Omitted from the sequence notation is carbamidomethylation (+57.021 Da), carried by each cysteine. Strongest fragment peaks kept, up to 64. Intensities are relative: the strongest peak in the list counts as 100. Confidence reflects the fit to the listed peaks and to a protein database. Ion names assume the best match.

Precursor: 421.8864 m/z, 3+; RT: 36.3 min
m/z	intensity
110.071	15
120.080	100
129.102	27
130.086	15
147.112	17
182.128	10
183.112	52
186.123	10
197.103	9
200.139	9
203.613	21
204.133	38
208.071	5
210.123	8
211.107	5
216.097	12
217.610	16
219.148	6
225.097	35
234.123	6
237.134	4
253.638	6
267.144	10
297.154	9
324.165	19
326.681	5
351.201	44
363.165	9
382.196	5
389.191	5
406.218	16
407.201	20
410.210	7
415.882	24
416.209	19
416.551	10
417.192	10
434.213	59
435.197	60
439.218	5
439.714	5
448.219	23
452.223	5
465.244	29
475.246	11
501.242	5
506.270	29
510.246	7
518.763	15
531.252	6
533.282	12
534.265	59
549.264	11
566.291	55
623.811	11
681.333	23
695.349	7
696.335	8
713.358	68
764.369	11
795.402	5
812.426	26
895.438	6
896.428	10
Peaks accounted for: [(147.112, "y1 +K"), (204.133, "y2 +G"), (351.201, "y3 +F"), (465.244, "y4 +N"), (566.291, "y5 +T"), (713.358, "y6 +F"), (812.426, "y7 +V"), (475.246, "y8^2 +H"), (518.763, "y9^2 +S"), (452.223, "b4"), (129.102, "y1-18"), (130.086, "y1-17"), (186.123, "y2-18"), (448.219, "y4-17"), (549.264, "y5-17"), (695.349, "y6-18"), (696.335, "y6-17"), (795.402, "y7-17"), (510.246, "y9-17^2"), (210.123, "b2-18"), (211.107, "b2-17"), (297.154, "b3-18"), (434.213, "b4-18"), (435.197, "b4-17"), (217.610, "b4-18^2"), (533.282, "b5-18"), (534.265, "b5-17"), (267.144, "b5-18^2"), (681.333, "b6-17"), (895.438, "b8-18"), (896.428, "b8-17"), (200.139, "a2"), (415.882, "prec-18^3"), (416.209, "prec-17^3"), (197.103, "int(SH-28)"), (216.097, "int(TN)"), (225.097, "int(SH)"), (237.134, "int(HV)"), (324.165, "int(VSH)"), (363.165, "int(FTN)"), (110.071, "immonium H"), (120.080, "immonium F")]
Candidate sequences:
  QVSHVFTNFGK: firm
Share of listed intensity explained: 79%
Bond coverage: 9 of 10
From protein: F-box only protein 17 (FBXO17, Q96EF6)
Protein positions: 231-241

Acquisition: Biological source: Homo sapiens. The peptides come from proteins digested with trypsin. MS/MS fragmentation: HCD.